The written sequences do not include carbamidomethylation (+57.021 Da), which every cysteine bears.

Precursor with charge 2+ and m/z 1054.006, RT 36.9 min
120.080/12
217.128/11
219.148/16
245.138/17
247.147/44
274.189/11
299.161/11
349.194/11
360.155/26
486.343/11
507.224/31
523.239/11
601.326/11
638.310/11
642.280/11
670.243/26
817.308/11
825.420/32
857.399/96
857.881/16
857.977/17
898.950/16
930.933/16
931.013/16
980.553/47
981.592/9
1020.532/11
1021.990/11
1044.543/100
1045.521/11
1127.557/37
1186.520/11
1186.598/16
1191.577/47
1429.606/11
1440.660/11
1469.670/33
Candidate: FVFPFDYM[Oxidation]PAENM[Oxidation]LVVR (highly likely)
Mods: oxidation on M8 and oxidation on M13
Elemental formula: C99H143N21O26S2
Calculated mass: 2105.9955 Da
Matched intensity: 58%
Bonds covered: 7 of 16
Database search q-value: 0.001
Observed mass: 2105.997 Da
Assignments:
120.080/12 "imm F"
217.128/11 "none"
219.148/16 "a2"
245.138/17 "none"
247.147/44 "b2"
274.189/11 "y2"
299.161/11 "none"
349.194/11 "none"
360.155/26 "int(PFD)"
486.343/11 "y4"
507.224/31 "int(FPFD)"
523.239/11 "none"
601.326/11 "none"
638.310/11 "none"
642.280/11 "none"
670.243/26 "none"
817.308/11 "none"
825.420/32 "none"
857.399/96 "y14++"
857.881/16 "none"
857.977/17 "none"
898.950/16 "none"
930.933/16 "y15++"
931.013/16 "none"
980.553/47 "y9-CH4SO"
981.592/9 "none"
1020.532/11 "none"
1021.990/11 "none"
1044.543/100 "y9"
1045.521/11 "none"
1127.557/37 "none"
1186.520/11 "none"
1186.598/16 "none"
1191.577/47 "y10"
1429.606/11 "none"
1440.660/11 "none"
1469.670/33 "y12"

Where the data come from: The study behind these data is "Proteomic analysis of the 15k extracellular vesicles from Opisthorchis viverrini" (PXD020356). Sampled organism(s): Opisthorchis viverrini. Experimental condition: material: extracellular vesicles pelleting at 15,000 g (microvesicles); extract: EV cargo (luminal) proteins. The digestion used trypsin. The instrument in this experiment was TripleTOF 6600.